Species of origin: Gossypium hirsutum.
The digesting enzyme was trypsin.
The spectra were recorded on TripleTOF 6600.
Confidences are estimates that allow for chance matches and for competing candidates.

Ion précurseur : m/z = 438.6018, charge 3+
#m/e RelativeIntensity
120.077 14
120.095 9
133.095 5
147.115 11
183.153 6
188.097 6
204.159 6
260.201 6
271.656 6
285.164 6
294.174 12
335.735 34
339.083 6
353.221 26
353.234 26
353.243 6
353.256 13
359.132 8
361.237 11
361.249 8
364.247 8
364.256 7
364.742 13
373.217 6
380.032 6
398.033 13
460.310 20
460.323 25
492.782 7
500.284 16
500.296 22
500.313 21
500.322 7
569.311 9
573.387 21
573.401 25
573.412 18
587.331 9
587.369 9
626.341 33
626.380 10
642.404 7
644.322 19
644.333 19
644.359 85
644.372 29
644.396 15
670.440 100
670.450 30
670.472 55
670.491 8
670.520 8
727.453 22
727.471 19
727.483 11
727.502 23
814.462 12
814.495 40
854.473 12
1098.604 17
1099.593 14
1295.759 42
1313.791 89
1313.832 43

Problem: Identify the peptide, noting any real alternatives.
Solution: RPVFSGPIVTLK
Estimated confidence: almost certain, 99%

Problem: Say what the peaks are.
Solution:
147.115 y1+
260.201 y2+
285.164 b5-H2O++
294.174 b5++
335.735 y6++
353.234 b3+
361.249 y3+
364.247 y7++
460.310 y4+
500.296 b4+
569.311 b5-H2O+
573.401 y5+
587.331 b5+
626.341 b6-H2O+
644.359 b6+
670.450 y6+
727.471 y7+
814.495 y8+
854.473 b8+

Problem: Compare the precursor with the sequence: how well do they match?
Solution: By calculation the m/z is 438.6028, which means an error of -2.4 ppm.

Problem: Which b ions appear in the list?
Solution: b3, b4, b5, b6 and b8.

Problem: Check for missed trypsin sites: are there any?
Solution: There are none.

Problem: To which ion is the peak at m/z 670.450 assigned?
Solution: The annotation at m/z 670.450 is y6+, which stands for the last 6 residues (PIVTLK), charge 1+.